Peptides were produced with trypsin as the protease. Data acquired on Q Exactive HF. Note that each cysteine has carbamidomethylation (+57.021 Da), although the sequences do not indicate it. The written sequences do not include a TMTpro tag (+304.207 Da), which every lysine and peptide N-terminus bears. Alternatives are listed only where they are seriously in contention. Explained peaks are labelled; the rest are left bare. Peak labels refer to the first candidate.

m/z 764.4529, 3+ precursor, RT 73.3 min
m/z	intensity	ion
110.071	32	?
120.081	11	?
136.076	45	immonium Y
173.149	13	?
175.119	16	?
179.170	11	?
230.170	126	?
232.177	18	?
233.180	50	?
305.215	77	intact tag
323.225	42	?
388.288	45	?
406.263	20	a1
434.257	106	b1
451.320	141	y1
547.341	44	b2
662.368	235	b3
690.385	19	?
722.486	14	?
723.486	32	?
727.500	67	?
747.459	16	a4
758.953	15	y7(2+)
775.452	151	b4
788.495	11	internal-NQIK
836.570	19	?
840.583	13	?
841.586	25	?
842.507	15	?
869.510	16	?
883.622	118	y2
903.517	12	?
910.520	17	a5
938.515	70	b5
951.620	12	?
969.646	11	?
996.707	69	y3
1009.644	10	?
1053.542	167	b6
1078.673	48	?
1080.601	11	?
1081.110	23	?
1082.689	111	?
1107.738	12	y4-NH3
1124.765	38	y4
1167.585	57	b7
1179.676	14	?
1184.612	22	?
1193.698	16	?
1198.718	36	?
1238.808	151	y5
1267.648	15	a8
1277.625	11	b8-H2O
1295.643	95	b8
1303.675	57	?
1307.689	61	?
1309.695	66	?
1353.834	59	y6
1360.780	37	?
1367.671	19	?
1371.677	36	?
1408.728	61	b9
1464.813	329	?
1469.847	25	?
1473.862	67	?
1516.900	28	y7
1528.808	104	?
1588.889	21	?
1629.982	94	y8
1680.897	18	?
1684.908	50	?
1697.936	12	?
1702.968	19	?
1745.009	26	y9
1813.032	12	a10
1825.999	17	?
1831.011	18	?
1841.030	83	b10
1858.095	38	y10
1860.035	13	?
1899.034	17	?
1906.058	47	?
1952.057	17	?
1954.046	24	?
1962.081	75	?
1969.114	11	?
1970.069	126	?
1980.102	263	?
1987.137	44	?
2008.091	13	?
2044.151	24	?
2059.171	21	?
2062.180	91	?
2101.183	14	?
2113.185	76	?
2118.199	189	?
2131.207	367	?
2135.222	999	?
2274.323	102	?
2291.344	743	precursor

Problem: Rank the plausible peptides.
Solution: ELDLYDNQIKK [near certain, 99%]

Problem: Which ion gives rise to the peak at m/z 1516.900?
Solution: Ion y7 is the peak at m/z 1516.900: the last 7 residues (YDNQIKK), charge 1+.

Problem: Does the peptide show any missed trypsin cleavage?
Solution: Cleavage was missed after K10, for a total of 1.

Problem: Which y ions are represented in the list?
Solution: y1, y2, y3, y4, y5, y6, y7, y8, y9 and y10.